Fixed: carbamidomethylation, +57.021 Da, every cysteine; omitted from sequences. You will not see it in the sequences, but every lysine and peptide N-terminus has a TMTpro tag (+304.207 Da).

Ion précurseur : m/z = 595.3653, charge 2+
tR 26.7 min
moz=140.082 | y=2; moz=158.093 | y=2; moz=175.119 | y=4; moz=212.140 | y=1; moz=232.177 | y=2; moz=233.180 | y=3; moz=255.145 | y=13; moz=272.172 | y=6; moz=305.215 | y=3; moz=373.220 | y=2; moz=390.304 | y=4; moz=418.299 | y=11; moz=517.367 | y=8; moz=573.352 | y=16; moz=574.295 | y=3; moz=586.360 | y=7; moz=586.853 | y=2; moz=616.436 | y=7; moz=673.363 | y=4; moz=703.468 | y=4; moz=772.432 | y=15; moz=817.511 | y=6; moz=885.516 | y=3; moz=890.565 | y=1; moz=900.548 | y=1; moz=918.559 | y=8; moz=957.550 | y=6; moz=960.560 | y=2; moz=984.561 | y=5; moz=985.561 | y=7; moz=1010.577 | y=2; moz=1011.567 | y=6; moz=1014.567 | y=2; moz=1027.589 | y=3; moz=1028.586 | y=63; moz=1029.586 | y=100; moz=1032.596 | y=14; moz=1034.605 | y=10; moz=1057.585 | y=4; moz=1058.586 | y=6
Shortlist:
1) IVVSNTPR 99%
Chemical formula: C46[13C]7H93N13[15N]2O15
Calculated mass: 1188.7151 Da
Precursor mass error: +0.8 ppm
Matched intensity: 30%
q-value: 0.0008
From protein: Stalled ribosome sensor GCN1 (Gcn1, E9PVA8)
Protein positions: 1910-1917
Observed mass: 1188.716 Da
Ions assigned: [(175.119, "y1"), (272.172, "y2"), (373.220, "y3"), (574.295, "y5"), (673.363, "y6"), (772.432, "y7"), (418.299, "b1"), (517.367, "b2"), (616.436, "b3"), (703.468, "b4"), (817.511, "b5"), (918.559, "b6"), (158.093, "y1-NH3"), (255.145, "y2-NH3"), (900.548, "b6-H2O"), (390.304, "a1"), (890.565, "a6"), (586.360, "p-H2O 2+"), (586.853, "p-NH3 2+"), (305.215, "tag ion")]

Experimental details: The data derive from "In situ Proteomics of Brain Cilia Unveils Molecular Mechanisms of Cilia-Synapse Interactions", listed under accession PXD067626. The sample was taken from Mus musculus. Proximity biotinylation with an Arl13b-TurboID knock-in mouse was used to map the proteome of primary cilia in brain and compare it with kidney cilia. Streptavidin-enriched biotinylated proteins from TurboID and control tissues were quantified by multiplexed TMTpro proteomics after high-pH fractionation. Conditions of this sample: extract: streptavidin-enriched biotinylated proteins; fraction: fraction 8. Digestion protease: trypsin. Frag. method: HCD.